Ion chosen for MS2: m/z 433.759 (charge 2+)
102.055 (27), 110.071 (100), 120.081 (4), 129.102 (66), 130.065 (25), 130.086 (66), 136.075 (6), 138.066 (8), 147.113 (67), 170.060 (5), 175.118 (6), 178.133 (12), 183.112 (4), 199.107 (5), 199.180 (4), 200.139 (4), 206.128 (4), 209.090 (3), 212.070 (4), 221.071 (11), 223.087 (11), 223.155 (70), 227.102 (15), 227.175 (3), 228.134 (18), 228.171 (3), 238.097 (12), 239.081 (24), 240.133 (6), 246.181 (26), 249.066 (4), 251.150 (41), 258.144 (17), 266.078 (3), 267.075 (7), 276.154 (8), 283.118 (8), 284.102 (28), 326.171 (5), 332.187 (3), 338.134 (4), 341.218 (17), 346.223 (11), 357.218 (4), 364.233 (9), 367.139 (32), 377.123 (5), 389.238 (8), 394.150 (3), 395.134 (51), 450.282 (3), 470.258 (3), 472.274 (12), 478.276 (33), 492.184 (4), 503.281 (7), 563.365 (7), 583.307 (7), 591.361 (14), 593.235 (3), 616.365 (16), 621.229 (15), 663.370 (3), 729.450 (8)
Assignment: HIIENLK (90%)
Chemical formula: C39H67N11O11 | Calculated mass: 865.5022 Da | Intensity explained: 48% | Measured neutral mass: 865.503 Da | Order not shown by the fragments: E4-L6
Ion assignments:
102.055 immonium E
110.071 immonium H
129.102 y1-H2O
130.086 y1-NH3
147.113 y1
223.155 a2
251.150 b2
346.223 b3-H2O
364.233 b3
470.258 internal IIEN
503.281 y4
616.365 y5
729.450 y6

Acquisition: Digestion: trypsin. The peptide ions were fragmented by HCD; the mass spectrometer was Q Exactive HF.